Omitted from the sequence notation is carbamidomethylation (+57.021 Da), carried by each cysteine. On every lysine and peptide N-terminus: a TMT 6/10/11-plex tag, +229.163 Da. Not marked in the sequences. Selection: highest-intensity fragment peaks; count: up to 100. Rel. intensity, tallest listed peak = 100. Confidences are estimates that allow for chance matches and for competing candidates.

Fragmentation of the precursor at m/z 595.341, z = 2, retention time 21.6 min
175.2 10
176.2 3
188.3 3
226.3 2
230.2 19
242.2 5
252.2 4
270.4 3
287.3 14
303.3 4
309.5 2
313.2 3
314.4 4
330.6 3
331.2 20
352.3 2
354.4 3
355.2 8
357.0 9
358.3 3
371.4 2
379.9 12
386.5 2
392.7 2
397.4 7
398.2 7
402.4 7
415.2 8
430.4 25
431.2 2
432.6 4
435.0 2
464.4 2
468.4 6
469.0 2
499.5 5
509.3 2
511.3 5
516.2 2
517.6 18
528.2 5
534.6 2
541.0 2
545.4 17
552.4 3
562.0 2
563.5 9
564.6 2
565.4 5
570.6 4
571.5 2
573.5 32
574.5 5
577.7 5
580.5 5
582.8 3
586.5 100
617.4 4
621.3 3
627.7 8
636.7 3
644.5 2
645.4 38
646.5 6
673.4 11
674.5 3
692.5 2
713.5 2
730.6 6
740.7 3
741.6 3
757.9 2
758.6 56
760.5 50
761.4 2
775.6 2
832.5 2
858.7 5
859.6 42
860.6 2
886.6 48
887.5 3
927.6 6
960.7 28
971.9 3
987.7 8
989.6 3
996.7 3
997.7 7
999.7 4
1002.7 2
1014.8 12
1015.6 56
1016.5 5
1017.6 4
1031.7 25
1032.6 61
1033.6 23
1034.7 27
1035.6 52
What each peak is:
175.2,y1
287.3,y2-NH3
303.3,a1
331.2,b1
402.4,a2
430.4,b2
499.5,b3-H2O
517.6,b3
545.4,y4
586.5,parent-H2O 2+
645.4,b4
646.5,b4 isotope
673.4,y5
674.5,y5 isotope
741.6,b5-NH3
758.6,b5
760.5,y6
761.4,y6 isotope
859.6,y7
860.6,y7 isotope
886.6,b6
887.5,b6 isotope
987.7,a7
997.7,b7-H2O
1015.6,b7
1016.5,b7 isotope
Leading candidate: TVSQLQER [0.99]
Elemental formula: C47[13C]4H89N14[15N]O17
Share of listed intensity explained: 52%
Cleavages seen: 7 of 7
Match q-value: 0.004
Protein match: Apolipoprotein A-I (Apoa1, Q00623)
Residues: 79-86
Protein's organism: Mus musculus
Neutral mass: 1188.667 Da
Specificity: one end was not made by the enzyme
Order not shown by the fragments: none

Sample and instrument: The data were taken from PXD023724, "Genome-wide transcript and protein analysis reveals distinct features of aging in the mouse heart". Derived from Mus musculus. Cross-sectional aging study of hearts from genetically diverse Diversity Outbred mice at 6, 12 and 18 months of age, combining transcriptome and TMT proteome data to find age-related changes and genetic loci modulating them. Ten mice of mixed age and sex were labelled per TMT 10-plex batch, and each batch was fractionated. Experimental condition: strain: Diversity Outbred; material: heart; mixed in run: 10 mice of ages 6, 12 and 18 months, both sexes. Protein cleavage by trypsin. Recorded with CID fragmentation (instrument: Orbitrap Fusion). Fragment m/z values are accurate only to about 0.5.